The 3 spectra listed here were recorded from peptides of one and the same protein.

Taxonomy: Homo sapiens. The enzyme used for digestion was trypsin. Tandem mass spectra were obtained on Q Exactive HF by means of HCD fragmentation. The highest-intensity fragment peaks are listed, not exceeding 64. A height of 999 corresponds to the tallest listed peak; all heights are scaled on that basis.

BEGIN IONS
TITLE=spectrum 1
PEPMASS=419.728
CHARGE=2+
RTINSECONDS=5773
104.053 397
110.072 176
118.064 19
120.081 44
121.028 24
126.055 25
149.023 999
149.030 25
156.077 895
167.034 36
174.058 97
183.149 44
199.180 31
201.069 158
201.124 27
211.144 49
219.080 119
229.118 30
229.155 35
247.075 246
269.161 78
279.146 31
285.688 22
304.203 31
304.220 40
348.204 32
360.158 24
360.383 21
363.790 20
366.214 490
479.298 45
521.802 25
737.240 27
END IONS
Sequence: MDLLPLH
Match confidence: very strong
Labelled peaks: 156.077: y1, 269.161: y2, 366.214: y3, 479.298: y4, 247.075: b2, 360.158: b3, 348.204: y3-H2O, 219.080: a2, 183.149: int. LP-CO, 201.124: int. DL-CO, 211.144: int. LP, 229.118: int. DL, 104.053: imm. M, 110.072: imm. H

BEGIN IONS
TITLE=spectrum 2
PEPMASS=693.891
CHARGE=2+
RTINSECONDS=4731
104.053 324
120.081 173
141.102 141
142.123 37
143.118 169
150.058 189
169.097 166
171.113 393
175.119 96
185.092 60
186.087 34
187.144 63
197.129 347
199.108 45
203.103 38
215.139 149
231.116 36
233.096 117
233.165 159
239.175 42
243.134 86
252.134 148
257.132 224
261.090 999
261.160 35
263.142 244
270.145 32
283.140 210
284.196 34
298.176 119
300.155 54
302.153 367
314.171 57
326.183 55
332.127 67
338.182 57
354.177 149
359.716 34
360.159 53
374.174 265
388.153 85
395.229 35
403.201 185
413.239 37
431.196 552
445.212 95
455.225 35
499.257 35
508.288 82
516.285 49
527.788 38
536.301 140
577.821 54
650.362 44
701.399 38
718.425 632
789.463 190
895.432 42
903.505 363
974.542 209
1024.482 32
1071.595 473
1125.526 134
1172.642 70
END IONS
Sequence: LTTPANAPIGLYR
Match confidence: very strong
Labelled peaks: 175.119: y1, 338.182: y2, 508.288: y4, 718.425: y6, 359.716: y6²⁺, 789.463: y7, 903.505: y8, 974.542: y9, 1071.595: y10, 536.301: y10²⁺, 1172.642: y11, 215.139: b2, 413.239: b4, 701.399: y6-NH3, 527.788: y10-NH3²⁺, 577.821: y11-H2O²⁺, 197.129: b2-H2O, 298.176: b3-H2O, 187.144: a2, 252.134: int. TPA-H2O, 270.145: int. TPA, 283.140: int. PAN, 284.196: int. IGL, 300.155: int. TTP, 354.177: int. PANA

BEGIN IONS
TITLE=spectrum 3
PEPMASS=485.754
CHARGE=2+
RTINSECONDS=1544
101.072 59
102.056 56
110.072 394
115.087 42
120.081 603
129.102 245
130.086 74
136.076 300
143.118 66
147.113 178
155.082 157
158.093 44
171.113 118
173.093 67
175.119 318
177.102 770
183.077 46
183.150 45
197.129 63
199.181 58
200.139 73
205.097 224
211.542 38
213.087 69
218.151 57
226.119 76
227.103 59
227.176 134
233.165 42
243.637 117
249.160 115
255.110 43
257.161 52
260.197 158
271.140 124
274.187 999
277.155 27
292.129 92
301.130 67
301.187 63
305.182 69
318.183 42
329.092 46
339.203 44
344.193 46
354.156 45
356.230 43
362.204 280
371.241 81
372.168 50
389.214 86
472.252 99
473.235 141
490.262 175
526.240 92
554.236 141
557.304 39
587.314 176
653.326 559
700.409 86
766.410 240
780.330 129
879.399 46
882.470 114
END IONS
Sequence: GFIYQGSAK
Match confidence: very strong
Labelled peaks: 147.113: y1, 218.151: y2, 305.182: y3, 362.204: y4, 490.262: y5, 653.326: y6, 766.410: y7, 205.097: b2, 318.183: b3, 129.102: y1-H2O, 130.086: y1-NH3, 200.139: y2-H2O, 344.193: y4-H2O, 173.093: y4-NH3²⁺, 472.252: y5-H2O, 473.235: y5-NH3, 177.102: a2, 249.160: int. IY-CO, 277.155: int. IY, 292.129: int. YQ, 101.072: imm. Q, 120.081: imm. F, 136.076: imm. Y

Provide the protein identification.
Protein-glutamine gamma-glutamyltransferase 2 (TGM2, P21980).

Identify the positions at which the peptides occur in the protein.
LTTPANAPIGLYR (104-116), GFIYQGSAK (165-173), MDLLPLH (652-658).

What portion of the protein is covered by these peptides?
That is 29 of 687 residues, so 4%.